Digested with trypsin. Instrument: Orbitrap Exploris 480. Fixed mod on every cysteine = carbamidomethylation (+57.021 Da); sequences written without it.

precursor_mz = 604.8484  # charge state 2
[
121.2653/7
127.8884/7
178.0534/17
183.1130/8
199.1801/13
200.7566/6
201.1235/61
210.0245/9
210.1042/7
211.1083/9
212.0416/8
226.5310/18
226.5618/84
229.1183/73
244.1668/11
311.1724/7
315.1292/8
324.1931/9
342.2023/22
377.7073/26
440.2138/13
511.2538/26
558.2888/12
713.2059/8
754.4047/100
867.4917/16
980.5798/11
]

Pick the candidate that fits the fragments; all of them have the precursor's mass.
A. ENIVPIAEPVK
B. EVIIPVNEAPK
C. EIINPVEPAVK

Choice B (EVIIPVNEAPK).

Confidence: 99%
Fragment ions: 201.1235 [a2], 211.1083 [b2-H2O], 229.1183 [b2], 244.1668 [y2], 311.1724 [int. PVN], 315.1292 [int. NEA], 324.1931 [b3-H2O], 342.2023 [b3], 377.7073 [y7²⁺], 440.2138 [int. PVNE], 511.2538 [int. PVNEA], 558.2888 [y5], 754.4047 [y7], 867.4917 [y8], 980.5798 [y9]